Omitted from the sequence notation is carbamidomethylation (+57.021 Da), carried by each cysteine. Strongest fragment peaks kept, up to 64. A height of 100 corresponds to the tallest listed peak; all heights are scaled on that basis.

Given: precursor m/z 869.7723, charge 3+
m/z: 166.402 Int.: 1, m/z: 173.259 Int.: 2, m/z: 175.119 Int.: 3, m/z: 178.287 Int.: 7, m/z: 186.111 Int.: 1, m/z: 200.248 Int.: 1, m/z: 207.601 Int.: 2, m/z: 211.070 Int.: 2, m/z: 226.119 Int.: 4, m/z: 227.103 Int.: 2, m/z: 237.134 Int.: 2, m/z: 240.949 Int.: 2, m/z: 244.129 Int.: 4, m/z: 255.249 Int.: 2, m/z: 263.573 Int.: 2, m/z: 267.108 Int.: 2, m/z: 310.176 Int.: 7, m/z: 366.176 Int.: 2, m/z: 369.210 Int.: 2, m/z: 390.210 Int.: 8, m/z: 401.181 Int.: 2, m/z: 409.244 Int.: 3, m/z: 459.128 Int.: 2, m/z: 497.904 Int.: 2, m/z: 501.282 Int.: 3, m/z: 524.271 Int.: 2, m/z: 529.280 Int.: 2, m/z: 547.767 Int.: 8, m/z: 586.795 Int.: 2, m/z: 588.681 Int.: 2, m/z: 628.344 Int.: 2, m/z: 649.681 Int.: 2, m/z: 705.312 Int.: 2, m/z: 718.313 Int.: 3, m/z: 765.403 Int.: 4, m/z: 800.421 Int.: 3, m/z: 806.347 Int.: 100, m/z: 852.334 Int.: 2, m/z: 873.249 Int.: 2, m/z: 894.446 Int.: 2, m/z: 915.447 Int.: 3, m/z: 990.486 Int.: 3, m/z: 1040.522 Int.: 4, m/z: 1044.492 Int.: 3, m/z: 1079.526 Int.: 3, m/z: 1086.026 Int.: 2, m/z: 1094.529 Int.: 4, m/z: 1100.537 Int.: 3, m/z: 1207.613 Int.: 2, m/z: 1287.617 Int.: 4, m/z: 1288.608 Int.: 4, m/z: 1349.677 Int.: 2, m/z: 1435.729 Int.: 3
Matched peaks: 226.119 = b(2)-H2O, 227.103 = b(2)-NH3, 244.129 = b(2), 310.176 = y(2), 366.176 = int(VHE), 401.181 = int(DWV), 409.244 = y(3), 501.282 = a(4), 524.271 = y(4), 529.280 = b(4), 547.767 = b(9)++, 586.795 = y(9)++, 628.344 = b(5), 765.403 = b(6), 800.421 = y(6), 894.446 = b(7), 915.447 = y(7), 990.486 = y(16)++, 1044.492 = y(8), 1094.529 = b(9), 1207.613 = b(10), 1287.617 = y(10), 1435.729 = b(12)
Possible sequences:
* KDWVVHEAELLDKEDYLDVYK	0.99
PTMs: none
Intensity explained: 30%
Backbone bonds with an ion: 15 of 20
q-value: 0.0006

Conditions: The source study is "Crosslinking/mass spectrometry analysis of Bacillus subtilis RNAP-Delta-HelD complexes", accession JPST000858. The sample: organism: Bacillus subtilis; material: purified RNA polymerase complex; genotype: RNAP from helD and rpoE (delta) deletion strain; treatment: delta and HelD added; extract: unfractionated digest (10%). The proteins underwent trypsin digestion. Instrument of acquisition: Orbitrap Fusion Lumos.